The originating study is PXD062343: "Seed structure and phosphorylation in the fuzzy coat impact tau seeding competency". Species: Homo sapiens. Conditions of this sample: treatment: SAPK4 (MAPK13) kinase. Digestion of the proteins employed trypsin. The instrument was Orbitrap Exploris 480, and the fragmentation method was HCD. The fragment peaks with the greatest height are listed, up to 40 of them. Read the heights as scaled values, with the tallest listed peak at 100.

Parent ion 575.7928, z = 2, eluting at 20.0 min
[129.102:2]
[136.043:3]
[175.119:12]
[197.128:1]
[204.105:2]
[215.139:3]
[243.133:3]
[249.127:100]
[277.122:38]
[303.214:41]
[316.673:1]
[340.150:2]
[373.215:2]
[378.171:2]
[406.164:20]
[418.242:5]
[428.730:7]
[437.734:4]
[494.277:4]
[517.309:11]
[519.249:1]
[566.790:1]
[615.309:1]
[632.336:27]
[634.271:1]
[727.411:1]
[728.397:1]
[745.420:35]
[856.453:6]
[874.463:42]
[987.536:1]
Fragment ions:
249.127 → a2
874.463 → y7
303.214 → y2
277.122 → b2
745.420 → y6
632.336 → y5
406.164 → b3
175.119 → y1
517.309 → y4
428.730 → y7-H2O^2
856.453 → y7-H2O
418.242 → y3
494.277 → y8^2
437.734 → y7^2
215.139 → int(LE-CO)
243.133 → int(LE)
136.043 → a1
378.171 → a3
373.215 → y6^2
634.271 → b5
519.249 → b4
615.309 → y5-NH3
316.673 → y5^2
566.790 → prec-H2O^2
727.411 → y6-H2O
728.397 → y6-NH3
Likeliest peptide: M(diox)LELDVDKR (prob. 0.90)
PTMs: dioxidation on M1; Molecular formula: C47H83N13O18S; Calculated monoisotopic mass: 1149.5700 Da; Matched intensity: 98%; Protein: Mitogen-activated protein kinase 13 (MAPK13, O15264); Protein's organism: Homo sapiens; Neutral mass: 1149.571 Da